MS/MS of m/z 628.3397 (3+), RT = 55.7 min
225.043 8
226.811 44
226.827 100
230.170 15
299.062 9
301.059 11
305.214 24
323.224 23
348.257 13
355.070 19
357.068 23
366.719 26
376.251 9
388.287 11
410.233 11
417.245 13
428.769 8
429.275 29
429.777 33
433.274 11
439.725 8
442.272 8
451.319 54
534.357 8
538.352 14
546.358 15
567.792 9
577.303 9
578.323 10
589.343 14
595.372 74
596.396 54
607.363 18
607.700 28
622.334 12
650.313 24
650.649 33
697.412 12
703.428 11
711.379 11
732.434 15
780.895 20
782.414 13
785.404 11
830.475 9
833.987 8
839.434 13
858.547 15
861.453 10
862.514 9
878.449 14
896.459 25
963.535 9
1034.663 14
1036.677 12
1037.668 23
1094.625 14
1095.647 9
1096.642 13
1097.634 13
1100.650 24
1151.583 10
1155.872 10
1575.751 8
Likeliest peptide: (tmtpro)-W(ox)GFAGGPASHGSK(tmtpro) (likely)
Observed mass: 1881.997 Da
Peaks accounted for:
225.043 8 unassigned
226.811 44 unassigned
226.827 100 unassigned
230.170 15 unassigned
299.062 9 unassigned
301.059 11 unassigned
305.214 24 whole tag
323.224 23 unassigned
348.257 13 unassigned
355.070 19 unassigned
357.068 23 unassigned
366.719 26 y4++
376.251 9 unassigned
388.287 11 unassigned
410.233 11 y5++
417.245 13 unassigned
428.769 8 unassigned
429.275 29 unassigned
429.777 33 unassigned
433.274 11 unassigned
439.725 8 unassigned
442.272 8 unassigned
451.319 54 y1+
534.357 8 unassigned
538.352 14 y2+
546.358 15 unassigned
567.792 9 unassigned
577.303 9 unassigned
578.323 10 unassigned
589.343 14 unassigned
595.372 74 y3+
596.396 54 unassigned
607.363 18 unassigned
607.700 28 unassigned
622.334 12 p-H2O+++
650.313 24 unassigned
650.649 33 unassigned
697.412 12 unassigned
703.428 11 unassigned
711.379 11 b3+
732.434 15 y4+
780.895 20 unassigned
782.414 13 b4+
785.404 11 unassigned
830.475 9 unassigned
833.987 8 unassigned
839.434 13 b5+
858.547 15 unassigned
861.453 10 unassigned
862.514 9 unassigned
878.449 14 b6-H2O+
896.459 25 b6+
963.535 9 unassigned
1034.663 14 unassigned
1036.677 12 unassigned
1037.668 23 unassigned
1094.625 14 unassigned
1095.647 9 unassigned
1096.642 13 unassigned
1097.634 13 unassigned
1100.650 24 unassigned
1151.583 10 b9+
1155.872 10 unassigned
1575.751 8 unassigned

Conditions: The protease here was trypsin. The instrument in this experiment was Orbitrap Fusion Lumos.